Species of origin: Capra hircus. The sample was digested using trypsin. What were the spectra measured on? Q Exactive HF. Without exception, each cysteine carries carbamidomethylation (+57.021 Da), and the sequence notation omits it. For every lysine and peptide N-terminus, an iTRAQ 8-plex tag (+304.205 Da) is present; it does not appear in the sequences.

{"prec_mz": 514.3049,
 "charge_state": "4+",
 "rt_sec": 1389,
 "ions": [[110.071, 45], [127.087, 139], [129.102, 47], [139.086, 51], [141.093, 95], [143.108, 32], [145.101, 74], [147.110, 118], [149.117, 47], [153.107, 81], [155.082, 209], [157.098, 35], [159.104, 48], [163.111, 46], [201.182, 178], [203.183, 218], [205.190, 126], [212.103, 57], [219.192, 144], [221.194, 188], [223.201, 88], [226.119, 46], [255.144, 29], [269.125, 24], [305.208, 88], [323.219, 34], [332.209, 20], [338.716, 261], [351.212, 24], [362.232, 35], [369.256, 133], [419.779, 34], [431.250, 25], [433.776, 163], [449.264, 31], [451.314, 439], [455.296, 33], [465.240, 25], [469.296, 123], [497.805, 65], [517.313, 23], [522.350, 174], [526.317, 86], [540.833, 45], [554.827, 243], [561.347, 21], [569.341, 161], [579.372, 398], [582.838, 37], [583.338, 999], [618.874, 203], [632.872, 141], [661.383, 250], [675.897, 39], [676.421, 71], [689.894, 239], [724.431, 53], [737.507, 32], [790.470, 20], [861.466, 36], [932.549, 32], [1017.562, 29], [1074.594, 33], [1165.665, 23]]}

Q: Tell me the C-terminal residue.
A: The residue is lysine (K).

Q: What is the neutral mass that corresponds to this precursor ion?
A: Computed: 2053.190 Da. Method: (m/z − 1.00728) × 4.

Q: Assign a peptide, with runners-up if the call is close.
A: KEAGGGGVGGPGAK
Estimated confidence: 0.99

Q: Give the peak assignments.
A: {"int(GP-CO)": 127.087, "int(GV-CO)": 129.102, "int(GP)": 155.082, "int(GV)": 157.098, "int(GGP)": 212.103, "intact tag": 305.208, "y4 2+": 338.716, "b1 2+": 369.256, "b2 2+": 433.776, "y1": 451.314, "b3 2+": 469.296, "b4 2+": 497.805, "b5-H2O 2+": 517.313, "y2": 522.350, "b5 2+": 526.317, "b6 2+": 554.827, "y3": 579.372, "b7 2+": 583.338, "b8 2+": 632.872, "b9 2+": 661.383, "y4": 676.421, "b10 2+": 689.894, "b1": 737.507, "y6": 790.470, "b7": 1165.665}

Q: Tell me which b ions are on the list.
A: b1, b2, b3, b4, b5, b6, b7, b8, b9 and b10.

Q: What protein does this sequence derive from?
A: SERPINE1 mRNA binding protein 1 (SERBP1, A0A452G8G7), residues 39 to 52 (other genes whose proteins hold it: 1).